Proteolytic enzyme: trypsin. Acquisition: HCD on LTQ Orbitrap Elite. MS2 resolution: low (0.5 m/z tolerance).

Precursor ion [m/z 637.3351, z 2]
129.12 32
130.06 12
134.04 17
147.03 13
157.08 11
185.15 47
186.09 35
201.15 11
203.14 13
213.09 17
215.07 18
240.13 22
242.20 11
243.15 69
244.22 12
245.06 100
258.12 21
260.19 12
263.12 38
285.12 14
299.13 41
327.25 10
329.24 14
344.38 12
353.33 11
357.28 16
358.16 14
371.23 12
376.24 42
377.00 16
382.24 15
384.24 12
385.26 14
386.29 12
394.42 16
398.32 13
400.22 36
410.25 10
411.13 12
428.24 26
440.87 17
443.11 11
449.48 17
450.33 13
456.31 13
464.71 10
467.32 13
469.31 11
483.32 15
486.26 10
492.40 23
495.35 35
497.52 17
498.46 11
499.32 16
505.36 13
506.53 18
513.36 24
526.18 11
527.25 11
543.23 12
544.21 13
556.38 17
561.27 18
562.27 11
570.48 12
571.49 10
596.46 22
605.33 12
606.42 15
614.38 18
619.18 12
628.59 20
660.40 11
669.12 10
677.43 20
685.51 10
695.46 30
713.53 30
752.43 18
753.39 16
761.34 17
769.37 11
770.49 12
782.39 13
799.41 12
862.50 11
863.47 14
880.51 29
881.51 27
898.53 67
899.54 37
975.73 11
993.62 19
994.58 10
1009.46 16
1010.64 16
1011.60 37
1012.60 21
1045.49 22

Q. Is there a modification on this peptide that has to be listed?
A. No modification to report.

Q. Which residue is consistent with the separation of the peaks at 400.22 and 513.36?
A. Delta = 113.14; match: leucine or isoleucine (L/I) (residue mass 113.08).

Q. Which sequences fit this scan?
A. EKAALTVGQLED
Posterior probability: 99%

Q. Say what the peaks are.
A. 134.04 -> y1 | 240.13 -> b2-H2O | 245.06 -> y2-H2O | 258.12 -> b2 | 263.12 -> y2 | 329.24 -> b3 | 376.24 -> y3 | 382.24 -> b4-H2O | 400.22 -> b4 | 486.26 -> y4-H2O | 495.35 -> b5-H2O | 513.36 -> b5 | 543.23 -> y5-H2O | 544.21 -> y5-NH3 | 561.27 -> y5 | 614.38 -> b6 | 628.59 -> precursor-H2O^2 | 660.40 -> y6 | 695.46 -> b7-H2O | 713.53 -> b7 | 752.43 -> b8-H2O | 761.34 -> y7 | 770.49 -> b8 | 880.51 -> b9-H2O | 898.53 -> b9 | 899.54 -> b9 iso1 | 993.62 -> b10-H2O | 1011.60 -> b10 | 1012.60 -> b10 iso1

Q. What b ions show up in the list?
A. b2, b3, b4, b5, b6, b7, b8, b9 and b10.

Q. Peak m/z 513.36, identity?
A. That peak, m/z 513.36, is b5: the first 5 residues (EKAAL), charge 1+.

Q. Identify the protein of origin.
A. Uncharacterized protein (Ccel_0835, B8I8H9, Ruminiclostridium cellulolyticum), residues 68 to 79.